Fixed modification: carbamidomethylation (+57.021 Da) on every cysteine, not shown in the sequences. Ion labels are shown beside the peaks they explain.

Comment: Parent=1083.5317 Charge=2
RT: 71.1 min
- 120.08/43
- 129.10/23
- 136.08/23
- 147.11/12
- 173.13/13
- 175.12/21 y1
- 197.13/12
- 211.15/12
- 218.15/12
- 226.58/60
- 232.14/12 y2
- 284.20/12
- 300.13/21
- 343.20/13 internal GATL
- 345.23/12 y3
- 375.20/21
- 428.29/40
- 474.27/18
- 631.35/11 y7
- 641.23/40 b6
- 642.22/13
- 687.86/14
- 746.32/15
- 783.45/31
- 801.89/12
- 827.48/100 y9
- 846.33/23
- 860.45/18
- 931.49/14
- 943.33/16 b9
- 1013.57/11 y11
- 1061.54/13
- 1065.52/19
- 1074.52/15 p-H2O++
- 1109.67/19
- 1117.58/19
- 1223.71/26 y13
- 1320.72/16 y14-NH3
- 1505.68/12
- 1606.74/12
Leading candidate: GMDVVDMGNPLSVPVGGATLGR + an aluminium ion in place of three protons (+23.958 Da) (site open)
Reliability: low

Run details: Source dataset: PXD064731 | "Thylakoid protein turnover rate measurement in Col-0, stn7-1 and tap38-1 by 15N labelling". The sample under study is from Arabidopsis thaliana. Sample details: strain: Col-0; genotype: wild type; treatment: 15N metabolic labelling. The proteins underwent trypsin digestion. Note that the data were acquired on Orbitrap Exploris 240 with HCD fragmentation.